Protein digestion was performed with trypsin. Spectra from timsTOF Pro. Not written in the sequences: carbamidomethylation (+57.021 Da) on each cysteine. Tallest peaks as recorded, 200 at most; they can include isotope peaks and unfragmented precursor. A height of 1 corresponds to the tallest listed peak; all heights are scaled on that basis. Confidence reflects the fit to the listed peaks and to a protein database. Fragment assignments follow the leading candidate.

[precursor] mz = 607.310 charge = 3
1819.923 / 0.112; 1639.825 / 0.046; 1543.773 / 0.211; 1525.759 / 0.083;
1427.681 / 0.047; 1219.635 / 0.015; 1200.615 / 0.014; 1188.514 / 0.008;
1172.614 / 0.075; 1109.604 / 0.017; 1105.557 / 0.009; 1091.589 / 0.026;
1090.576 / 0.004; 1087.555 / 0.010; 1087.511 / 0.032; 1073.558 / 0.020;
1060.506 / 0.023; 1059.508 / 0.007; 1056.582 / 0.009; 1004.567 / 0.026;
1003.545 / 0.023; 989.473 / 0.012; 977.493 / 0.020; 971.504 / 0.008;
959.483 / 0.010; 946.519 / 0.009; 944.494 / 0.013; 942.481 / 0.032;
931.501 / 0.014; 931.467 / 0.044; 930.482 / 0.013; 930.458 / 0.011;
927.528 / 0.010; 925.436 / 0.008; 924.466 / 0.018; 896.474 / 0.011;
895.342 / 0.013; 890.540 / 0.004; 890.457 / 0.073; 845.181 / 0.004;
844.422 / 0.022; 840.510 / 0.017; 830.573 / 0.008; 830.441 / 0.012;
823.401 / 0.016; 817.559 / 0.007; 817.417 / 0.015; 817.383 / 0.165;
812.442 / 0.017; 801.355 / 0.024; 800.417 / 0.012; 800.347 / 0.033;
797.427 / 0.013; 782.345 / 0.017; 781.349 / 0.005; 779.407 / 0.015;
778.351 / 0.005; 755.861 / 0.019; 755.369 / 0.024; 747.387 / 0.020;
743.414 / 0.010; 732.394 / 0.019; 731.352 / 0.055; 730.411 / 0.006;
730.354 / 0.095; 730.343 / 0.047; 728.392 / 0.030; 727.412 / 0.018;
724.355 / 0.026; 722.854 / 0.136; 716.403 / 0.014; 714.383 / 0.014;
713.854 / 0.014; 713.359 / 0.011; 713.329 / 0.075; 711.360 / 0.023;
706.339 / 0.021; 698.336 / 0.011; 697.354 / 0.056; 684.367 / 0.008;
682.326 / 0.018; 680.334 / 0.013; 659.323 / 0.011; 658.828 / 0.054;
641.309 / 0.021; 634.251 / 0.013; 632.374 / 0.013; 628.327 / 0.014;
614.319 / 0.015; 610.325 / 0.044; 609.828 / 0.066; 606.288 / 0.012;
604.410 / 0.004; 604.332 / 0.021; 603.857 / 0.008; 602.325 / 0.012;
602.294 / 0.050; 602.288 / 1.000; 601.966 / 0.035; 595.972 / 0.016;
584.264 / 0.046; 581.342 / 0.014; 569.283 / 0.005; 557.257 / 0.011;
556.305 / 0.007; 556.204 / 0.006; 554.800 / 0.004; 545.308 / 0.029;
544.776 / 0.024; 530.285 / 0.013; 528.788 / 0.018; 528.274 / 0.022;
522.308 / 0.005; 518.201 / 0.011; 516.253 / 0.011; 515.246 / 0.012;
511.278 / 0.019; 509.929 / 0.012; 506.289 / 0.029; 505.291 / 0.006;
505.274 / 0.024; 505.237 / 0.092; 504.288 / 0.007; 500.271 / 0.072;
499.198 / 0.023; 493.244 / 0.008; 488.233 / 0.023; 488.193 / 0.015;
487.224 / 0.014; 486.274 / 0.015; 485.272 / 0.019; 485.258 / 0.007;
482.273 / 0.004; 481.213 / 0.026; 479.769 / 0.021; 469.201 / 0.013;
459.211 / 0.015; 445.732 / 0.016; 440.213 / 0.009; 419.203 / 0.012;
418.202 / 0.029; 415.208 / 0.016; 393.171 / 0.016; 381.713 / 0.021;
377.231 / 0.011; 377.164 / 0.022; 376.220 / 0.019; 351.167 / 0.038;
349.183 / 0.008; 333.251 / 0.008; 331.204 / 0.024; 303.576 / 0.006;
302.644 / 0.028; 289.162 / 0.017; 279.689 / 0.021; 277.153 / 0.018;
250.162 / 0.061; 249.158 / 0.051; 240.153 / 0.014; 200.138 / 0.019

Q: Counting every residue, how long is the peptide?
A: It contains 15 residues.

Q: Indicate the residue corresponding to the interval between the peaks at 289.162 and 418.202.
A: gap=129.040; residue=glutamate (E); residue mass=129.043

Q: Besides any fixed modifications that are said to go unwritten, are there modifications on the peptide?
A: None to report.

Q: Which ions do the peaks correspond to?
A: y2 at 289.162, y3 at 418.202, y4 at 505.237, y5 at 602.288, y6 at 730.343, y7 at 817.383, y8 at 930.458, y9 at 1059.508, y11^2 at 658.828, y12^2 at 722.854, y13 at 1543.773, b2 at 277.153, b3 at 376.220, b4 at 504.288, b5 at 632.374, b7 at 890.457, b7^2 at 445.732, b8 at 1003.545, b9 at 1090.576, b10^2 at 609.828, b14^2 at 823.401, y4-H2O at 487.224, y6-NH3 at 713.329, y7-NH3 at 800.347, y12-NH3 at 1427.681, y12-H2O^2 at 713.854, y13-H2O at 1525.759, y14-NH3 at 1639.825, b6-H2O at 743.414, b9-NH3 at 1073.558, b10-H2O at 1200.615, a2 at 249.158, precursor at 1819.923, int. VQKE at 485.272, int. KEEI at 500.271, int. QKEE at 515.246, y3 iso1 at 419.203, b10^2 iso1 at 610.325, y7-NH3 iso1 at 801.355

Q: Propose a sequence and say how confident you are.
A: YLVQKEEISQPSENR
Estimated probability: 0.99

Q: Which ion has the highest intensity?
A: Ion: y5. m/z: 602.288. Corresponds to the last 5 residues (PSENR), charge 1+.